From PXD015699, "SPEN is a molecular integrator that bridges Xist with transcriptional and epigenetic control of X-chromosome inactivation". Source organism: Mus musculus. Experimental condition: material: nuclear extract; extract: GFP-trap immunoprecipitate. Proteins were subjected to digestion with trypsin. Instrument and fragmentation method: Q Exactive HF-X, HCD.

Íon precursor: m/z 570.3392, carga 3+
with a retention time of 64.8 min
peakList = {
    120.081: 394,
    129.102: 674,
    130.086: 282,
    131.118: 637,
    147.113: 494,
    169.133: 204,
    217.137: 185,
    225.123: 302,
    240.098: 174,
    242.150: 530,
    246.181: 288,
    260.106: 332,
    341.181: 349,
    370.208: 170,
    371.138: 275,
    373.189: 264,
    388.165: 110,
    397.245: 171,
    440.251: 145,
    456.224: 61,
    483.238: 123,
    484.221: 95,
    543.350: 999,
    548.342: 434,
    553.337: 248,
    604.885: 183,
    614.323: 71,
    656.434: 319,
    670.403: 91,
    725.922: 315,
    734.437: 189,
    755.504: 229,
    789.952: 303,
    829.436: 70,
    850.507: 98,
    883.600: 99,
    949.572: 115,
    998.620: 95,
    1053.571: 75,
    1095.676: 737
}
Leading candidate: IQQMLPDKVIPSLVK
Est. probability: 99%
Precursor error: +0.0 ppm; Protein: REST corepressor 2 (Rcor2, Q8C796); Protein positions: 157-171; Measured neutral mass: 1707.996 Da; Residues the ladder does not order: I1-Q2, P11-L13
Peak annotations: 147.113 [y1], 246.181 [y2], 543.350 [y5], 656.434 [y6], 755.504 [y7], 883.600 [y8], 998.620 [y9], 1095.676 [y10], 548.342 [y10++], 604.885 [y11++], 670.403 [y12++], 734.437 [y13++], 242.150 [b2], 370.208 [b3], 1053.571 [b9], 129.102 [y1-H2O], 130.086 [y1-NH3], 725.922 [y13-NH3++], 789.952 [y14-NH3++], 225.123 [b2-NH3], 483.238 [b4-H2O], 484.221 [b4-NH3], 260.106 [int. QM], 341.181 [int. PDK], 373.189 [int. QML], 388.165 [int. QQM], 397.245 [int. VIPS], 440.251 [int. PDKV], 553.337 [int. PDKVI]